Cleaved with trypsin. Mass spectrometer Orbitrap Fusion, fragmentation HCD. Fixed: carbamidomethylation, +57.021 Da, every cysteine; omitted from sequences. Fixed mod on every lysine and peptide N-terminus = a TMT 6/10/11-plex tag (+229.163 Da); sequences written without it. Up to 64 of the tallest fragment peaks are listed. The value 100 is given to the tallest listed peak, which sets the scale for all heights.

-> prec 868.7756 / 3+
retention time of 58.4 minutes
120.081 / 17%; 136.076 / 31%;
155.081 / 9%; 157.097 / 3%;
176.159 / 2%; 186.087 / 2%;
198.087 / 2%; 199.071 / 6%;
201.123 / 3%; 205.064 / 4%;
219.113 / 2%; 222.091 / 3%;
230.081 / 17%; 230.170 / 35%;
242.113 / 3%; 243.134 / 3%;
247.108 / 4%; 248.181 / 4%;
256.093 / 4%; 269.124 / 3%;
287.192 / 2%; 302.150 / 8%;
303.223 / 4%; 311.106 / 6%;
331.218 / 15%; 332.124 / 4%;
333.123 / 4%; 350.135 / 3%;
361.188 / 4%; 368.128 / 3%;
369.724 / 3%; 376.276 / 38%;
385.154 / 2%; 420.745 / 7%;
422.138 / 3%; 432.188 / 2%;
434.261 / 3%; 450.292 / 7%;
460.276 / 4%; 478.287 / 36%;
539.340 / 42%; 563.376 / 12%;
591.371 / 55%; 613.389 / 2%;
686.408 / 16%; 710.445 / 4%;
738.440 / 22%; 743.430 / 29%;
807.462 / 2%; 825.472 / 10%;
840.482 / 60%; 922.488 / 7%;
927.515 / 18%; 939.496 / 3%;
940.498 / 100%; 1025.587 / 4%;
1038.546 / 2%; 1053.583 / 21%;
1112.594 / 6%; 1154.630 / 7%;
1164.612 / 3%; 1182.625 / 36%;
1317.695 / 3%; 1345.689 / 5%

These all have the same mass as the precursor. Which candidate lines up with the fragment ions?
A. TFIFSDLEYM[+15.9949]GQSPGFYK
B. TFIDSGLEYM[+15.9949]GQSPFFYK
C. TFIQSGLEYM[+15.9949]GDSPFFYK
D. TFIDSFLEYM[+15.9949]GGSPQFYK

The peptide is TFIFSDLEYM[+15.9949]GQSPGFYK (A).

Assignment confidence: confident
Explained peaks:
120.081  imm F
136.076  imm Y
155.081  int(PG)
186.087  int(GQ)
205.064  int(M[+15.9949]G)
230.170  intact tag
242.113  int(SPG)
243.134  int(LE)
302.150  int(PGF)
303.223  a1
311.106  int(YM[+15.9949])
331.218  b1
332.124  int(FSD-H2O)
333.123  int(M[+15.9949]GQ)
350.135  int(FSD)
368.128  int(YM[+15.9949]G)
376.276  y1
420.745  y5++
450.292  a2
460.276  b2-H2O
478.287  b2
539.340  y2
563.376  a3
591.371  b3
686.408  y3
710.445  a4
738.440  b4
743.430  y4
807.462  b5-H2O
825.472  b5
840.482  y5
922.488  b6-H2O
927.515  y6
940.498  b6
1025.587  a7
1038.546  y7-NH3
1053.583  b7
1112.594  y8
1154.630  a8
1164.612  b8-H2O
1182.625  b8
1317.695  a9
1345.689  b9